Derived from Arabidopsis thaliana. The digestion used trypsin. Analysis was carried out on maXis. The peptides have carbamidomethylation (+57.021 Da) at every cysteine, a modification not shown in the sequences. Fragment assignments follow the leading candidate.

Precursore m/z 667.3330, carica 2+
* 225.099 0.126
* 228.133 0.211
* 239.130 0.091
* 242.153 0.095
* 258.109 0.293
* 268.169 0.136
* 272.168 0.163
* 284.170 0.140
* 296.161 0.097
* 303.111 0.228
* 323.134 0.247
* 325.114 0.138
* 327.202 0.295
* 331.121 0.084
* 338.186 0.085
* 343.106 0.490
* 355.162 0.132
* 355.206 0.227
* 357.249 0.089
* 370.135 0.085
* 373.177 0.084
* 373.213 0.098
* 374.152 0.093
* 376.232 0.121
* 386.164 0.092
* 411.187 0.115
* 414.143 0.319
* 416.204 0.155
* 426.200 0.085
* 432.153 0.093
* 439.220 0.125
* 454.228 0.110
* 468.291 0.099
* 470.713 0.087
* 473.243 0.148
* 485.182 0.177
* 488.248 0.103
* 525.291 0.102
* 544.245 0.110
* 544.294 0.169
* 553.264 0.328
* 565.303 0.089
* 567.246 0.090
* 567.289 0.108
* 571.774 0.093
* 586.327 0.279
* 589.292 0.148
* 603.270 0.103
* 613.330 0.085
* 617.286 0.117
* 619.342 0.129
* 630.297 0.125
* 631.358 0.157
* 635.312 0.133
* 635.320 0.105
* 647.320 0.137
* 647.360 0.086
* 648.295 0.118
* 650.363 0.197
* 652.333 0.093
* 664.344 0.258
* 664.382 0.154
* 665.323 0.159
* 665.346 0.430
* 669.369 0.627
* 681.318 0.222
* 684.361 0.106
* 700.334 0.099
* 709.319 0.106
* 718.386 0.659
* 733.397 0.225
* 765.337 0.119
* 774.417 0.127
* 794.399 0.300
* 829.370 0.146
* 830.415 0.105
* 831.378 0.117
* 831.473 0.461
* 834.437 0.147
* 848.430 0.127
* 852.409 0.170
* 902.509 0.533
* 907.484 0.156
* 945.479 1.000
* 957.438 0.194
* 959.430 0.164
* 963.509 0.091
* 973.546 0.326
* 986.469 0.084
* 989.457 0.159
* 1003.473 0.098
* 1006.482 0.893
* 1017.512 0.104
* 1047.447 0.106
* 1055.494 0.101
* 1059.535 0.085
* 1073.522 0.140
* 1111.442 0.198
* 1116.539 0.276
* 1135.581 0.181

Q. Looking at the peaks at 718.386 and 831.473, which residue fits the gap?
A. Observed 113.087, residue mass 113.084, matched to leucine or isoleucine (L/I).

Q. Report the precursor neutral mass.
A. In daltons, 1332.651, from (m/z − 1.00728) × 2.

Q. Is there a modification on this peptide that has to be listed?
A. No reportable modification.

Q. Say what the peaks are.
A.
284.170,y2 +HK
355.206,y3 +A
468.291,y4 +L
631.358,y5 +Y
718.386,y6 +S
831.473,y7 +L
902.509,y8 +A
973.546,y9 +A
567.289,y10++ +C
432.153,b4
338.186,y3-NH3
1116.539,y10-NH3
343.106,b3-H2O
414.143,b4-H2O
485.182,b5-H2O
303.111,int(ACA)

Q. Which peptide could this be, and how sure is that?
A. EACAALSYLAHK
ID confidence: very high, 99%
Could also be: nothing close

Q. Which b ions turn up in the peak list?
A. b4.

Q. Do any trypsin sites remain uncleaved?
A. None present.

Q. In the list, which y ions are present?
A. y2, y3, y4, y5, y6, y7, y8, y9 and y10.